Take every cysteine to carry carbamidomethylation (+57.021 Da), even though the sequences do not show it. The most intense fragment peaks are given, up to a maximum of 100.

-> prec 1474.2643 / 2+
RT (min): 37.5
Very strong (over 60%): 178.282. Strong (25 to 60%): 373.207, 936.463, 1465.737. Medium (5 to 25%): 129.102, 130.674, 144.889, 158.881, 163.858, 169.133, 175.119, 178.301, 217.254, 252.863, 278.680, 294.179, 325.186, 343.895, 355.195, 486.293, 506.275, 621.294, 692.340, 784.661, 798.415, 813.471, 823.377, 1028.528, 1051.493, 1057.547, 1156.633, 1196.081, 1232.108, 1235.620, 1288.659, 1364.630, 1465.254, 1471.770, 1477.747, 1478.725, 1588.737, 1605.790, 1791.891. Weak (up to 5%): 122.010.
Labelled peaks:
175.119	y1
506.275	y4
621.294	y5
692.340	y6
823.377	y7
936.463	y8
1051.493	y9
1235.620	y11
1364.630	y12
1477.747	y13
1605.790	y14
1791.891	y16
1196.081	y21^2
373.207	b4
486.293	b5
813.471	b8
1057.547	b10
1156.633	b11
355.195	b4-H2O
1465.254	parent-H2O^2
1465.737	parent-NH3^2
Assignment: LTSAIAKQEDVSVQLEALDIMADMLSR (confidence 0.99)
Mods: none
Chemical formula: C125H215N33O44S2
Precursor error: +3.3 ppm
Neutral mass: 2946.514 Da

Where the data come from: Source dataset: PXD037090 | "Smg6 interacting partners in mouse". The sample was sourced from Mus musculus. Recorded for this sample: material: chromatoid body from testis; genotype: Smg6 germ-cell conditional knockout (Ngn3-Cre); extract: DDX4 immunoprecipitation (chromatoid body isolation). The proteins were cleaved with trypsin. The instrument in this experiment was LTQ Orbitrap Elite; ions were fragmented by HCD.